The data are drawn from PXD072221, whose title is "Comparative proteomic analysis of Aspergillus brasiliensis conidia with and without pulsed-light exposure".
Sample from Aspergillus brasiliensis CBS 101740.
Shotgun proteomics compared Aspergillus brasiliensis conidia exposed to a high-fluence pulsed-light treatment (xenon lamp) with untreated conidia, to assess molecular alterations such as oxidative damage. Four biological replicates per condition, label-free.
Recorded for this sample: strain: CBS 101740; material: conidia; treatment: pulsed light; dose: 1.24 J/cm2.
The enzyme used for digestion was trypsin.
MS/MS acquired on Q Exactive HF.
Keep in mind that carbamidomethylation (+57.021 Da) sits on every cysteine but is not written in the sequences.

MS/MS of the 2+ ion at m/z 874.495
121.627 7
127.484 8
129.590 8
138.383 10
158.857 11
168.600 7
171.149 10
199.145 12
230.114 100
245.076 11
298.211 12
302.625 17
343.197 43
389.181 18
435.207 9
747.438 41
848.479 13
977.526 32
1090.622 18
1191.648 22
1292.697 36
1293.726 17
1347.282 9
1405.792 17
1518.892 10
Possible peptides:
#1 TQLLTTIETPYQIVK (0.99)
Modified residues: none | Theoretical neutral mass: 1746.9768 Da | Cleavages seen: 8 of 14 | Species: Aspergillus brasiliensis | Observed mass: 1746.975 Da
Annotated peaks:
- y6, 747.438
- y7, 848.479
- y8, 977.526
- y9, 1090.622
- y10, 1191.648
- y11, 1292.697
- y12, 1405.792
- y13, 1518.892
- b2, 230.114
- b3, 343.197
- int(PYQ), 389.181